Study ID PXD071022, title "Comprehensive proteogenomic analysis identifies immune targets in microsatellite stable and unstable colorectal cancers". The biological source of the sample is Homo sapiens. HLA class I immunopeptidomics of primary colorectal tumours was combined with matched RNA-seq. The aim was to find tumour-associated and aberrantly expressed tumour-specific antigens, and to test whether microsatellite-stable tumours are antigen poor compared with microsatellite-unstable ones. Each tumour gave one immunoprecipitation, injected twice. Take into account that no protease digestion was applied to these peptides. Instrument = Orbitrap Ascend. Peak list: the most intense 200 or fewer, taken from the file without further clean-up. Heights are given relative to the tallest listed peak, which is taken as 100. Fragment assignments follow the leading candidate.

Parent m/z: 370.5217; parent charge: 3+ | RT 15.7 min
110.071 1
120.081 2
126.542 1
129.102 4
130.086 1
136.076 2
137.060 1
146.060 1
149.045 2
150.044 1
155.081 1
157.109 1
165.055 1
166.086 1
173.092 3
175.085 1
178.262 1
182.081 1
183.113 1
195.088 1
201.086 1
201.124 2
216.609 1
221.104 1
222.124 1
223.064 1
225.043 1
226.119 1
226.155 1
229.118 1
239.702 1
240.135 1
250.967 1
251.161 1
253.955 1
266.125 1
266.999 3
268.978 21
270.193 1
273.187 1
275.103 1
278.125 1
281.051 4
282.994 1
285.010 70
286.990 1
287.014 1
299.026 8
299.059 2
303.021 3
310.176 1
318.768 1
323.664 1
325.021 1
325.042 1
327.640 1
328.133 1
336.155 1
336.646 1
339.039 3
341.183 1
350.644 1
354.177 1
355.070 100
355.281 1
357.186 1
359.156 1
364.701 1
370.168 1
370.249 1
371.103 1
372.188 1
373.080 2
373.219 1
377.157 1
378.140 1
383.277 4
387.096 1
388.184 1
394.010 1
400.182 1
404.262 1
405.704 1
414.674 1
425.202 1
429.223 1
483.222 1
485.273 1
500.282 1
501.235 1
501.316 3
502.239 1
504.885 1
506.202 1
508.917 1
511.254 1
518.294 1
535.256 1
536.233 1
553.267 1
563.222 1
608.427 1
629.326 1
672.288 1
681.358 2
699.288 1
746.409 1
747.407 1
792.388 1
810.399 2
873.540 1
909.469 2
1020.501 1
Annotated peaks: 182.081 y1 +Y, 310.176 y2 +K, 425.202 y3 +D, 553.267 y4 +Q, 681.358 y5 +K, 341.183 y5(2+), 810.399 y6 +E, 405.704 y6(2+), 909.469 y7 +V, 201.086 b2 +AE, 535.256 y4-18, 536.233 y4-17, 792.388 y6-18, 1020.501 y8-18, 511.254 y8-17(2+), 173.092 a2, 136.076 imm Y
Possible sequences:
1. AEVEKQDKY | 90%
Mods: none | Monoisotopic mass: 1108.5401 Da | Precursor mass error: +2.9 ppm | Share of listed intensity explained: 6% | Bonds covered: 7 of 8 | Species: Homo sapiens | Precursor neutral mass: 1108.543 Da
Looks chimeric with: RILPKPTRK, charge 3, m/z 370.25; its peaks: 270.193 b2, 383.277 b3, 404.262 y3, 501.316 y4, 608.427 b5